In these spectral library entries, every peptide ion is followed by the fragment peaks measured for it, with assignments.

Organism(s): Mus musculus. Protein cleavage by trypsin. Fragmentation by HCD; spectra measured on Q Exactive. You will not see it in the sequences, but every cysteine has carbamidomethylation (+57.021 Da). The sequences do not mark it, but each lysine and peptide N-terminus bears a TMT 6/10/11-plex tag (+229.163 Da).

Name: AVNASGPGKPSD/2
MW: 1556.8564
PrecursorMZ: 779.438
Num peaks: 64
110.072 25
117.608 16
139.312 15
142.087 17
144.102 26
156.143 16
158.118 123
173.150 26
175.157 22
176.160 26
184.134 22
186.153 32
188.128 20
188.160 63
211.789 17
216.124 33
230.170 999 intact tag
237.123 16
244.155 17
248.181 18
273.213 228 a1
274.129 59
301.208 435 b1
313.244 92
318.131 61 y3
332.182 20
372.281 91 a2
376.210 159
376.276 30
400.276 203 b2
417.224 34
417.302 21
461.248 20
486.324 21 a3
512.340 37 internal-PGK
514.320 241 b3
557.362 62 a4
569.362 37 internal-GPGK
585.357 155 b4
606.878 148
620.875 273 b9++
644.393 23 a5
656.391 76
672.390 115 b5
712.919 35 b11++
727.428 25
729.410 73 b6
731.882 22
770.928 34 precursor-NH3++
829.462 76 y6
841.476 33
886.485 67 y7
887.478 20
900.515 69
973.516 61 y8
1011.572 23
1044.548 20 y9
1083.615 27
1084.622 35
1085.626 79
1158.592 20 y10
1382.713 24
1400.738 37
1502.925 21
Assignment confidence: secure, 99%

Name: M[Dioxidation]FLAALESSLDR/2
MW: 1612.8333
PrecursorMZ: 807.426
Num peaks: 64
102.056 31 immonium E
112.087 77 immonium R-NH3
115.087 47
116.071 116
120.081 46 immonium F
157.108 35 y1-H2O
157.134 32 internal-LA-CO
158.056 67
158.093 146 y1-NH3
173.129 40 internal-SL-CO
175.119 999 y1
175.157 34
176.160 58
185.128 31 internal-LA
186.153 37
188.160 74
201.124 40 internal-SL
230.170 700 intact tag
243.134 65 internal-LE
255.109 33
273.120 113 y2-NH3
290.146 42 y2
301.244 47
329.239 60
362.699 39
365.206 161 a1
376.276 92
386.203 38 y3-NH3
393.201 549 b1
398.217 43
403.231 35 y3
442.324 32
489.360 58
490.264 47 y4
512.275 285 a2
540.270 349 b2
559.284 38 y5-H2O
560.399 48
571.365 35
577.295 338 y5
625.358 116 a3
653.354 380 b3
696.396 42 a4
724.391 519 b4
795.428 599 b5
798.420 44 precursor-H2O++
798.921 60 precursor-H2O++ M+1
819.423 55 y7
829.455 57
880.523 33 a6
890.457 100 y8
908.513 188 b6
942.536 67
961.495 143 y9
1037.556 103 b7
1074.582 78 y10
1221.646 88 y11
1384.680 40
1438.685 33
1439.714 63
1441.724 50
1455.720 60
1456.715 192
1458.721 205
Assignment confidence: probable, 90%

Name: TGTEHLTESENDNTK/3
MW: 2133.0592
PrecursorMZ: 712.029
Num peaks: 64
102.055 47 immonium E
110.072 979 immonium H
158.118 326
175.119 38
176.160 40
184.133 47
186.076 111
188.128 161
188.160 44
200.128 43
202.144 61
230.171 647 intact tag
231.097 41 internal-TE
244.155 45
251.150 35 internal-HL
267.109 39 internal-EH
329.171 36
331.219 52 b1
347.217 50
364.201 99
369.193 129 b5-H2O++
373.198 63
373.276 42
375.250 82
376.276 325 y1
378.198 848 b5++
388.241 43 b2
401.270 50
420.743 55
434.741 113 b6++
445.262 41
461.293 41 a3
471.277 48 b3-H2O
476.259 207 b7-H2O++
477.324 157 y2
485.265 82 b7++
489.288 179 b3
540.781 39 b8-H2O++
574.303 51
574.343 41 y3-NH3
590.334 174 a4
591.370 203 y3
600.320 72 b4-H2O
618.330 999 b4
618.378 216
680.876 56
691.387 50
691.888 464
704.376 56
704.878 653
706.396 82 y4
727.394 116 a5
755.389 260 b5
765.398 53
791.378 117
820.437 85 y5
868.473 52 b6
1025.510 60
1036.512 55 y7
1225.648 50
1227.653 60
1250.605 41
1251.620 105
1253.632 80
Assignment confidence: secure, 99%

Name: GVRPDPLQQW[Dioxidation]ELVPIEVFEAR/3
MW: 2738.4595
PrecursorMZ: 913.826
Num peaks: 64
101.072 30 immonium Q
110.072 41
115.087 38
120.081 68 immonium F
146.060 51
158.093 48 y1-NH3
174.055 52
175.119 143 y1
183.150 226 internal-PL-CO
211.145 118 internal-PL
213.087 49 internal-PD
229.130 36 y2-NH3
230.171 114 intact tag
240.098 27
246.156 275 y2
271.685 60 b3++
277.118 31 internal-FE
287.192 42 b1
328.724 31
339.202 37 internal-PLQ
340.187 141 internal-PIE
341.732 214
348.120 36 internal-W[Dioxidation]E
358.265 43 a2
377.223 36
377.725 999 b5++
386.261 70 b2
403.287 28
439.255 72 internal-ELVP
458.167 28
468.797 29
500.341 43
522.268 39 y4
525.335 116 b3-NH3
532.825 32
542.361 42 b3
546.823 62 b8++
597.315 55
599.323 63
610.853 51 b9++
619.365 74
621.337 125 y5
682.457 43
705.887 52
719.886 109 b10++
720.387 109 b10++ M+1
737.415 114 b5-NH3
750.378 81 y6
754.442 438 b5
770.410 111
770.912 144
784.408 299 b11++
826.952 51
840.950 120 b12++
841.452 143 b12++ M+1
863.464 43 y7
890.484 58 b13++
943.492 28 y8-NH3
947.553 31 b7-NH3
960.516 528 y8
1059.586 67 y9
1092.642 28 b8
1172.668 41 y10
1987.036 34
Assignment confidence: probable, 90%